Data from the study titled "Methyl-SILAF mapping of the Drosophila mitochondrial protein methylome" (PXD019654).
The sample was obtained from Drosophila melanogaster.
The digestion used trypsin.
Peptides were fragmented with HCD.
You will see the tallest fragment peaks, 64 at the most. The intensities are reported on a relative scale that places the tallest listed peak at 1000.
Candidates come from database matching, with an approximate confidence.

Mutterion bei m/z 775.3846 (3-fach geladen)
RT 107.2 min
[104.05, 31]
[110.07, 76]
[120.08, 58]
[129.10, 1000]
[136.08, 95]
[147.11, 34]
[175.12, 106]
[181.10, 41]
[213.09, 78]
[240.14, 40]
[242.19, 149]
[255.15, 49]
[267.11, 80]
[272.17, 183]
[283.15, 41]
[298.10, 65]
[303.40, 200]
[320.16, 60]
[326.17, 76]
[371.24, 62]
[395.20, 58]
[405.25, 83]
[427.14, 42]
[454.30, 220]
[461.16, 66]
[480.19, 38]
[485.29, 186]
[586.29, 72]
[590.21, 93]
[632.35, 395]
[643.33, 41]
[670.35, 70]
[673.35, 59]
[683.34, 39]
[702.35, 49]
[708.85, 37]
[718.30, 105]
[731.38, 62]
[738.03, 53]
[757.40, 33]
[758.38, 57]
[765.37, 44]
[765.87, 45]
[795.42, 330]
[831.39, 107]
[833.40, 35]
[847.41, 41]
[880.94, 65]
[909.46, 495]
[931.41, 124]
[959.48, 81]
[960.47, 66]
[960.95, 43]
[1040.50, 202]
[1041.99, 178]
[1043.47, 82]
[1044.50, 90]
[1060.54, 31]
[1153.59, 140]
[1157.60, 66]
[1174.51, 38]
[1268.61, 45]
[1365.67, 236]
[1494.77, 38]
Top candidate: IKYC[Carbamidomethyl]HEKPDLMNYFNVPR
Match probability: 0.99
PTMs: carbamidomethylation on C4 | Molecular formula: C105H158N28O28S2 | Theoretical neutral mass: 2323.1242 Da | Precursor mass error: +3.3 ppm | Matched intensity: 59% | Backbone bonds with an ion: 16 of 17 | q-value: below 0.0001 | From protein: NADH dehydrogenase [ubiquinone] 1 alpha subcomplex subunit 10, mitochondrial (ND-42, P91929) | Residues: 337-354
Ions assigned: 104.05 is immonium M; 110.07 is immonium H; 120.08 is immonium F; 136.08 is immonium Y; 175.12 is y1; 213.09 is internal PD; 242.19 is b2; 255.15 is y2-NH3; 267.11 is internal HE; 272.17 is y2; 283.15 is b4++; 298.10 is internal C[Carbamidomethyl]H; 326.17 is internal PDL; 371.24 is y3; 395.20 is internal HEK; 405.25 is b3; 427.14 is internal C[Carbamidomethyl]HE; 461.16 is internal YC[Carbamidomethyl]H; 485.29 is y4; 586.29 is b9++; 590.21 is internal YC[Carbamidomethyl]HE; 632.35 is y5; 683.34 is y11++; 702.35 is b5; 765.37 is b12++; 765.87 is b12++ isotope; 795.42 is y6; 831.39 is b6; 909.46 is y7; 959.48 is b7; 1040.50 is y8; 1041.99 is y16++; 1153.59 is y9; 1268.61 is y10; 1365.67 is y11